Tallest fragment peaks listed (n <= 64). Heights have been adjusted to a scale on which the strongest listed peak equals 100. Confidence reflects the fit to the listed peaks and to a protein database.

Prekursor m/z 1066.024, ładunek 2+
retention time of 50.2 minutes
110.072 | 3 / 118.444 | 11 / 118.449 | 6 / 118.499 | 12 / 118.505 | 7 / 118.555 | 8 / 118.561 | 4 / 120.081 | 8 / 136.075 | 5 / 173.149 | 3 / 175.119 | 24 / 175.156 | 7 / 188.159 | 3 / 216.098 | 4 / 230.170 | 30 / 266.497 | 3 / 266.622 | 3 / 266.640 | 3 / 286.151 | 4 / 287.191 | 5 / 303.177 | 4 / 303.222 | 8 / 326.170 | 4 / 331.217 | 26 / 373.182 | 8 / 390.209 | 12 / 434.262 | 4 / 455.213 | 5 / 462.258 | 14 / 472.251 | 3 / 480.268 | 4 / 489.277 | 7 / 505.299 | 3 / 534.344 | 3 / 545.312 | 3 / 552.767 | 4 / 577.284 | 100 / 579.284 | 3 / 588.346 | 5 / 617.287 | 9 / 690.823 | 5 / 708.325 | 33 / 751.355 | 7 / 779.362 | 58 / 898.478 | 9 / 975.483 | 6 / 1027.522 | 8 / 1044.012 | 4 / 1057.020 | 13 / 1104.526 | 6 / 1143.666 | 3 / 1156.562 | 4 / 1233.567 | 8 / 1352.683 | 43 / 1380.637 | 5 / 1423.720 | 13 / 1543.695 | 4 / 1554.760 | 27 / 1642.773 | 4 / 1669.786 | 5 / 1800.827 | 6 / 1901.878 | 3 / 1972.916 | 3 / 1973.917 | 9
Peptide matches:
1. [TMT6plex]-TMDMAPVEEFYVVSQR (near certain)
Modified residues: a TMT 6/10/11-plex tag on the N-terminus
Calculated mass: 2130.0329 Da
Matched intensity: 79%
Bond coverage: 14 of 15
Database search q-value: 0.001
From protein: DUF4198 domain-containing protein (DQK91_18590, A0A6P1ZCS2)
Species: Oceanidesulfovibrio marinus
Cleavage: one end was not made by the enzyme
Residues whose order the peaks leave open: P6-V7
Interpreted peaks:
y_1 175.119
y_2 303.177
y_3 390.209
y_4 489.277
y_5 588.346
y_7 898.478
y_8 1027.522
y_9 1156.562
y_11 1352.683
y_12 1423.720
y_13 1554.760
y_14 1669.786
y_15 1800.827
b_1 331.217
b_2 462.258
b_3 577.284
b_4 708.325
b_5 779.362
b_7 975.483
b_8 1104.526
b_9 1233.567
b_10 1380.637
b_11 1543.695
b_12 1642.773
y_2-NH3 286.151
y_3-NH3 373.182
y_4-NH3 472.251
a_1 303.222
a_2 434.262
parent-H2O++ 1057.020
internal SQ 216.098
internal PVE 326.170
internal PVEE 455.213
imm(F) 120.081
imm(Y) 136.075
tag ion 230.170

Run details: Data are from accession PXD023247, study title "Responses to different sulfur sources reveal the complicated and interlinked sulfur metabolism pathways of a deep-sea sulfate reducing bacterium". The sample originates from Oceanidesulfovibrio marinus. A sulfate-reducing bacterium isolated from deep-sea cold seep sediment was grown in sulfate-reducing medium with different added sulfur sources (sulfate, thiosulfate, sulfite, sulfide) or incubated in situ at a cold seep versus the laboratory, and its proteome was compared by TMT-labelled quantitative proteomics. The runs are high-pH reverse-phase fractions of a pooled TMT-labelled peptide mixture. The peptides come from proteins digested with trypsin. These are HCD spectra acquired on Q Exactive Plus.